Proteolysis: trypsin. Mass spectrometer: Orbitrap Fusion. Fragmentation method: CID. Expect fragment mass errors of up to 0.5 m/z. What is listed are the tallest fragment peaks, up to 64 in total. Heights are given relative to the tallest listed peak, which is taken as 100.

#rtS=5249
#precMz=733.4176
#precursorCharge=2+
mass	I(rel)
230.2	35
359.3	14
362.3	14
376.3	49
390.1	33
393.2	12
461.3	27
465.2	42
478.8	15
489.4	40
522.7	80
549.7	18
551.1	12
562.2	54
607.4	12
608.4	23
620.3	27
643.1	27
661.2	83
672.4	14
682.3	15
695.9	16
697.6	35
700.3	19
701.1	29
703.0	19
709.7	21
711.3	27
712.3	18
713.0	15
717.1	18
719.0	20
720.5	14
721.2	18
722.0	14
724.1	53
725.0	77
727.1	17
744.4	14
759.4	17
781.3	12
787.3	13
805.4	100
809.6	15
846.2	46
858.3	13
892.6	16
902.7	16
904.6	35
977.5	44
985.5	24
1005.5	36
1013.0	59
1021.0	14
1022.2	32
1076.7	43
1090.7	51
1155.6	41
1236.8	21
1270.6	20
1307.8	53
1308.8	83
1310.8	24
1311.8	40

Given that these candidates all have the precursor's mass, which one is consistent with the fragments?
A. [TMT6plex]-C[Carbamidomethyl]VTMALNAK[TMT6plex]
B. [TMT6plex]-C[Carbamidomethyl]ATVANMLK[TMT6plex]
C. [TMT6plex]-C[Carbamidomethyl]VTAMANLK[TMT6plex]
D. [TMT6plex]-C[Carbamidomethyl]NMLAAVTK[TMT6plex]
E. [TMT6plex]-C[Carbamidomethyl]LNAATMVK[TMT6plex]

B, that is, [TMT6plex]-C[Carbamidomethyl]ATVANMLK[TMT6plex]. How many b and y ions match? 7 for A, 14 for B, 8 for C, 5 for D and 5 for E.

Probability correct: 99%
Assignments: 805.4 (y5) | 661.2 (b4) | 562.2 (b3) | 724.1 (prec-H2O++) | 1090.7 (b8) | 376.3 (y1) | 977.5 (b7) | 1076.7 (y8) | 489.4 (y2) | 1005.5 (y7) | 904.6 (y6) | 390.1 (b1) | 620.3 (y3) | 461.3 (b2) | 362.3 (a1) | 359.3 (y1-NH3)